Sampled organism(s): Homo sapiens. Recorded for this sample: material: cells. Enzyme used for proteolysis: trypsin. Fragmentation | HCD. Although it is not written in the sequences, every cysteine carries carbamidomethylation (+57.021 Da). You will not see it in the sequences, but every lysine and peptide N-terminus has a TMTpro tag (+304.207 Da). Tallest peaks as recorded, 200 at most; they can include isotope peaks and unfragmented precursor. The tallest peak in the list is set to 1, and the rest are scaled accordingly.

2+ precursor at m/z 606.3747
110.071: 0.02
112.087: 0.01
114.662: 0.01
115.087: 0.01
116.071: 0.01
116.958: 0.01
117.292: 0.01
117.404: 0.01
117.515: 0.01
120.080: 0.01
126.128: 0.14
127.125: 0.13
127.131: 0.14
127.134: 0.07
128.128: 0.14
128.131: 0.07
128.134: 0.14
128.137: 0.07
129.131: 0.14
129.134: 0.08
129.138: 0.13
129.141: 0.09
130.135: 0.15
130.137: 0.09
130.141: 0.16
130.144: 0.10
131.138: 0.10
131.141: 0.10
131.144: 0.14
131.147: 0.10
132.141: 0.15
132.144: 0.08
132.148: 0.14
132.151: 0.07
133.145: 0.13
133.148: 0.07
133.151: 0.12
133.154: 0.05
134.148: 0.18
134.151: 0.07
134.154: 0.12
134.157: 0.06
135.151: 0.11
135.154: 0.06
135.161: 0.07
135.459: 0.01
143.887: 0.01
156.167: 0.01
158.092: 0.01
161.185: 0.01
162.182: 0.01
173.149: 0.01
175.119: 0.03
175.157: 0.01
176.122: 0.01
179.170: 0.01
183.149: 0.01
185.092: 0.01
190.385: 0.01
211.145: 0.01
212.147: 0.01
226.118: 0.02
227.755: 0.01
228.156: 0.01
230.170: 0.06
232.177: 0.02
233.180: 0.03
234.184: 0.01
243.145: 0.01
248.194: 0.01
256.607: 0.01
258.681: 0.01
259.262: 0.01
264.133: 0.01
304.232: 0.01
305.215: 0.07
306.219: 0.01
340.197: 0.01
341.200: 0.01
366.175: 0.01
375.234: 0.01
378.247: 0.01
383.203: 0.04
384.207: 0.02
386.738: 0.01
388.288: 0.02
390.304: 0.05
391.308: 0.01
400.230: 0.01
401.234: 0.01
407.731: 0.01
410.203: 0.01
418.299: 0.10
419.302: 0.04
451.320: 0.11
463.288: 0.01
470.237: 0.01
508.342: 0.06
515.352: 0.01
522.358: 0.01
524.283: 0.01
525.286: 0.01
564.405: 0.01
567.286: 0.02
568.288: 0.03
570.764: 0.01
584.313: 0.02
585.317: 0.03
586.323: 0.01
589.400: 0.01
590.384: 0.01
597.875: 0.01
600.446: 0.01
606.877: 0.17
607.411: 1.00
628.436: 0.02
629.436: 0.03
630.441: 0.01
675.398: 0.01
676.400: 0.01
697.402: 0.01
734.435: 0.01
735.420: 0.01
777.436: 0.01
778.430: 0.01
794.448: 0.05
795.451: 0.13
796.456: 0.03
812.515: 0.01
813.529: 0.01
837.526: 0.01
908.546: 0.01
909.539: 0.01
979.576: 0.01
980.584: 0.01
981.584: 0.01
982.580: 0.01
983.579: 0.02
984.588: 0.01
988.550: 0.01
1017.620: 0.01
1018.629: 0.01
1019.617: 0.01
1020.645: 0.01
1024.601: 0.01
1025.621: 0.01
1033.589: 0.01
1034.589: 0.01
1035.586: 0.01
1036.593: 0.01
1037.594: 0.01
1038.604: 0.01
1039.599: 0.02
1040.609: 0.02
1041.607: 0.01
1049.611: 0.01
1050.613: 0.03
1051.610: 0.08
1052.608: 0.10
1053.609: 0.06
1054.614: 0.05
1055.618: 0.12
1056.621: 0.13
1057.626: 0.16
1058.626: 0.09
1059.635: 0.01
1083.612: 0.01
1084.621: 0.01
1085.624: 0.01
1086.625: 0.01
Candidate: LPIPSPQR
Chance of being right: 0.95
Close rivals: -
Molecular formula: C49[13C]7H95N13[15N]2O14; Calculated monoisotopic mass: 1210.7358 Da; Mass error: -0.8 ppm; Bond coverage: 5 of 7; Protein: Protein HIRA (HIRA, P54198); Location: 683-690; Organism: Homo sapiens; Measured neutral mass: 1210.735 Da; Residues whose order the peaks leave open: P4-S5, P6-Q7
Fragment ions: 112.087 immonium R-17, 126.128 tag reporter, 127.125 tag reporter, 127.131 tag reporter, 127.134 tag reporter, 128.128 tag reporter, 128.131 tag reporter, 128.134 tag reporter, 128.137 tag reporter, 129.131 tag reporter, 129.134 tag reporter, 129.138 tag reporter, 129.141 tag reporter, 130.135 tag reporter, 130.137 tag reporter, 130.141 tag reporter, 130.144 tag reporter, 131.138 tag reporter, 131.141 tag reporter, 131.144 tag reporter, 131.147 tag reporter, 132.141 tag reporter, 132.144 tag reporter, 132.148 tag reporter, 132.151 tag reporter, 133.145 tag reporter, 133.148 tag reporter, 133.151 tag reporter, 133.154 tag reporter, 134.148 tag reporter, 134.151 tag reporter, 134.154 tag reporter, 134.157 tag reporter, 135.151 tag reporter, 135.154 tag reporter, 135.161 tag reporter, 158.092 y1-17, 175.119 y1, 176.122 y1 isotope, 305.215 tag ion, 306.219 tag ion isotope, 340.197 y6-18(2+), 383.203 y3-17, 384.207 y3-17 isotope, 390.304 a1, 391.308 a1 isotope, 400.230 y3, 418.299 b1, 419.302 b1 isotope, 470.237 y4-17, 515.352 b2, 567.286 y5-17, 584.313 y5, 600.446 a3, 628.436 b3, 697.402 y6, 794.448 y7, 812.515 b5, 1019.617 b7-18